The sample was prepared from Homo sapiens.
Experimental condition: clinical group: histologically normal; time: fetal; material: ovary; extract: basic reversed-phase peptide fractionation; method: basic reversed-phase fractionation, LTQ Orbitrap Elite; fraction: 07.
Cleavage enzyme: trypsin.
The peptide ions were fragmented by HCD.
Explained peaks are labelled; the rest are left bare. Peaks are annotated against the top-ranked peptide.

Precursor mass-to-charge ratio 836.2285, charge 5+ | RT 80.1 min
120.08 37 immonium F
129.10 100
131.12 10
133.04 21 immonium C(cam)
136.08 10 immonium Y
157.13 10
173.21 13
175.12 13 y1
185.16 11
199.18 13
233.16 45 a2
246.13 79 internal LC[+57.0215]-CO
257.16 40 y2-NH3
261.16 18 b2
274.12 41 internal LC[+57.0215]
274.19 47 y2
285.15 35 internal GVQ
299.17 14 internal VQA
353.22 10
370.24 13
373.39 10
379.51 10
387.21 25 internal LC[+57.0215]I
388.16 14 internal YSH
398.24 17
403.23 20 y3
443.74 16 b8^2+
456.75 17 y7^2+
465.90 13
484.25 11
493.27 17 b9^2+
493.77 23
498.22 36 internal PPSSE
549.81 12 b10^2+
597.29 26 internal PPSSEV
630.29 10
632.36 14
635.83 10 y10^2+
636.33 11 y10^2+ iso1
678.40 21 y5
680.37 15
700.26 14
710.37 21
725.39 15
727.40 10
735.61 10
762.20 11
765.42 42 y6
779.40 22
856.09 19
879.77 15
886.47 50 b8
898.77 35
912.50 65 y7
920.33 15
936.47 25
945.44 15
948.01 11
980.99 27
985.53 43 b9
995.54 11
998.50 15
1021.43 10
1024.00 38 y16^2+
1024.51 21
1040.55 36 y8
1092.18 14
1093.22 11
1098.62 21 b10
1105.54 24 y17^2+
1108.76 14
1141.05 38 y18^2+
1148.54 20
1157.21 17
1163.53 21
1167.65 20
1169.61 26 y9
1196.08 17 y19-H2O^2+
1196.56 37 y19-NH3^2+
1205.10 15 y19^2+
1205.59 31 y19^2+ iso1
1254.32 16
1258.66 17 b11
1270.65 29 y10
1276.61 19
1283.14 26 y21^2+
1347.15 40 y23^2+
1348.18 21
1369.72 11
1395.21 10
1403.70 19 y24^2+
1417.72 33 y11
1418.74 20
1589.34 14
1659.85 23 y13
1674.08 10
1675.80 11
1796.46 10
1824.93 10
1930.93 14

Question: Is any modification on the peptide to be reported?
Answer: The answer is yes: carbamidomethylation on C11.

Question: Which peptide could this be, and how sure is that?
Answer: {"FLKPPSSEVLC[+57.0215]ILGAGVQAYSHYEIFTEQFSFKEVR": "99%"}

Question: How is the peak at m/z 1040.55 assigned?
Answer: The peak at m/z 1040.55 is y8: the last 8 residues (QFSFKEVR), charge 1+.

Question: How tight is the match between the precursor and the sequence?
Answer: The mass error is +0.7 ppm, as the calculated m/z is 836.2279.

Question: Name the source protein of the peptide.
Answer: Ketimine reductase mu-crystallin (CRYM, Q14894), residues 130 to 165.